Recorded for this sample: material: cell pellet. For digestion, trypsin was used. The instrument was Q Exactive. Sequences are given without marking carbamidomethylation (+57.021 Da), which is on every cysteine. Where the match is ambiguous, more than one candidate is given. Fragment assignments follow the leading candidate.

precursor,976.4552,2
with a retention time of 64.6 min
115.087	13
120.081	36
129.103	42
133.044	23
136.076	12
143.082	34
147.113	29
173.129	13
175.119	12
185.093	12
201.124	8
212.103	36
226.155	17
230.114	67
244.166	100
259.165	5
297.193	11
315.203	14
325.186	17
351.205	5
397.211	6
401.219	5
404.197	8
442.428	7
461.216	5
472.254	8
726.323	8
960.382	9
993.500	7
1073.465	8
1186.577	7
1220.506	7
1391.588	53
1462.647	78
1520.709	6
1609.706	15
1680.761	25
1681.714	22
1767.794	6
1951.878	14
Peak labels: y1 +K (147.113), y2 +P (244.166), y3 +C (404.197), y4 +G (461.216), y8 (960.382), y9 +L (1073.465), y12 +GNF (1391.588), y13 +A (1462.647), y14 +F (1609.706), b2 +AA (143.082), b3 +S (230.114), y1-18 (129.103), y2-18 (226.155), b3-18 (212.103), b4-18 (325.186), b5-18 (472.254), a2 (115.087), int(SL-28) (173.129), int(SL) (201.124), Imm-F (120.081), Imm-C(cam) (133.044), Imm-Y (136.076)
Best match: AASLFAGNFLAENYGCPK and a sodium ion in place of a proton (+21.982 Da), position not fixed by the fragments
Posterior probability: 90%
Next best: -
Protein: Electron transport complex, RnfABCDGE type, G subunit (rnfG, A0A0B7GRV7)